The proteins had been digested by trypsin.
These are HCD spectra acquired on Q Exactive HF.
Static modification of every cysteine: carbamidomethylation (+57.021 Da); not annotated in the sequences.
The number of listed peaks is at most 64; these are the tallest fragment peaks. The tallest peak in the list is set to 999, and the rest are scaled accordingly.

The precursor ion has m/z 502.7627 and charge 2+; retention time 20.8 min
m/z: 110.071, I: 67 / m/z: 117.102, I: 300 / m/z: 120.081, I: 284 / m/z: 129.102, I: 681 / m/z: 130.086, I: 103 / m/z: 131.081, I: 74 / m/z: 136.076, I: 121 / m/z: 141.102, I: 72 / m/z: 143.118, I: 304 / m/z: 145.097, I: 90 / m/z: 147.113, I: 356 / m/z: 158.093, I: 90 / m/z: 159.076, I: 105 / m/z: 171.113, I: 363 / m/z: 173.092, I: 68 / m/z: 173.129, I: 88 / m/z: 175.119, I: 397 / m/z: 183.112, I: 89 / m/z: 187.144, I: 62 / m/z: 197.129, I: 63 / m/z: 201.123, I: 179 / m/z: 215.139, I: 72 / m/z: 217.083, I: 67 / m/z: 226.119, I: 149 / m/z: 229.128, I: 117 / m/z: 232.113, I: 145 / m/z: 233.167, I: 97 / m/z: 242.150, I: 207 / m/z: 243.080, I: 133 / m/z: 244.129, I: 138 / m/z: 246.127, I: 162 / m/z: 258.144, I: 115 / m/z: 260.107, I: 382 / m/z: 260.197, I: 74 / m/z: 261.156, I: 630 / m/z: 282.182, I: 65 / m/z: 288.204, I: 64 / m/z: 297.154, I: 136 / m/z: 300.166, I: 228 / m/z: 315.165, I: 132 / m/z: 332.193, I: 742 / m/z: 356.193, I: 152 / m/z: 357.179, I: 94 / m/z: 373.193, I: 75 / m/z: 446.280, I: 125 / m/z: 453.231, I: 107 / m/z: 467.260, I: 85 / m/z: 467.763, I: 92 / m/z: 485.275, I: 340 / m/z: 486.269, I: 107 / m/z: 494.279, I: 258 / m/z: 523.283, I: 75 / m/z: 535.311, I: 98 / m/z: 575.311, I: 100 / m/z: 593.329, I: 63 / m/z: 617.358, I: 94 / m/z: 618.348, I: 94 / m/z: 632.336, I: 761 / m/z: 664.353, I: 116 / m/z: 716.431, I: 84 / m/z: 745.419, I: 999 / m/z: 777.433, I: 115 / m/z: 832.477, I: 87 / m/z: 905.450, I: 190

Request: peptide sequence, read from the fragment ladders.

For precursor m/z 502.7627 and charge 2+: neutral mass 1003.511 Da.

y series from the C-terminal end, starting value H2O + H+ (19.018):
y1 175.119: +156.101 = R
y(n) 446.280: +271.161 = a gap, left open
y(n) 575.311: +129.031 = E
y(n) 632.336: +57.025 = G
y(n) 745.419: +113.083 = L/I
y(n) 905.450: +160.031 = C(+57.02)
From the last y ion to the intact peptide (MH+): 99.07 = V

From the N-terminus, the b series, with one proton (1.007) as its origin:
b2 260.107: +259.100 = a gap that may be C(+57.02) + V, or M + Q (this step gives no order)
b3 373.193: +113.086 = L/I

That gives VCLGE(271.161 Da)R; these steps do not settle the rest. I and L are not distinguished.

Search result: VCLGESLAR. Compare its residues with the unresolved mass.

SLA weighs 271.153, for the gap of 271.161.
Total: 1003.512 Da calculated, 1003.511 Da from the precursor.

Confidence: 99%
Assigned peaks:
158.09: y1-17
175.12: y1
229.13: y2-17
232.11: a2
260.11: b2
373.19: b3
446.28: y4
453.23: y8(2+)
575.31: y5
632.34: y6
745.42: y7
905.45: y8